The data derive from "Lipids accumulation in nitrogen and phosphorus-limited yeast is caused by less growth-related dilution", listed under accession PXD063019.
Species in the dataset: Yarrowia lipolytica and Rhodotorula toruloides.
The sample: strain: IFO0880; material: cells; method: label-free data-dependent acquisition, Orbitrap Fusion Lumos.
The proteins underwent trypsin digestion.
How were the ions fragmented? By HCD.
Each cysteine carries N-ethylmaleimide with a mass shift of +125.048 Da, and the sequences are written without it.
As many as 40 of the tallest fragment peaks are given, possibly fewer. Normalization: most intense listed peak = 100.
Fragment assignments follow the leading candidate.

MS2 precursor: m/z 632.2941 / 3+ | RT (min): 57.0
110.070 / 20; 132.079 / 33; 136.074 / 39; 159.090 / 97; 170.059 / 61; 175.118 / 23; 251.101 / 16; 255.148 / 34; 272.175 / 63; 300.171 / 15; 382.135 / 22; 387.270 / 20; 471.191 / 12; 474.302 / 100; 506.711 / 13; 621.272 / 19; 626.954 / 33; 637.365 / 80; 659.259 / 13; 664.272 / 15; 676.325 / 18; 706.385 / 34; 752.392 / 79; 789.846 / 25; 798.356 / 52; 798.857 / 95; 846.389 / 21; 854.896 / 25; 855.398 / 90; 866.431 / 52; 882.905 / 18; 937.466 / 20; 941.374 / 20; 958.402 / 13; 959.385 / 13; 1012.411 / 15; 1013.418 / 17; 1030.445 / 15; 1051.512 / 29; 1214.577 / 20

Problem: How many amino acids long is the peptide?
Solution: 15 amino acid residues.

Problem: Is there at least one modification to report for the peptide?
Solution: No.

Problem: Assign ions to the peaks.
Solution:
y1 +R	175.118
y3 +IV	387.270
y4 +S	474.302
y5 +Y	637.365
y6 +D	752.392
y7 +N	866.431
y8 +A	937.466
y9 +N	1051.512
y10 +Y	1214.577
y11²⁺ +H	676.325
y13²⁺ +DE	798.356
y14²⁺ +L	854.896
b2 +WL	300.171
b7	958.402
y13-NH3²⁺	789.846
y14-NH3²⁺	846.389
b7-NH3	941.374
b7-NH3²⁺	471.191
b8-NH3	1012.411
b8-NH3²⁺	506.711
a2	272.175
int(YS)	251.101
int(DEH)	382.135
imm(H)	110.070
imm(Y)	136.074
imm(W)	159.090
y13²⁺+i	798.857
b8-NH3+i	1013.418

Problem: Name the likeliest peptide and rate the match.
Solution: {"WLDEHYNANDYSIVR": "99%"}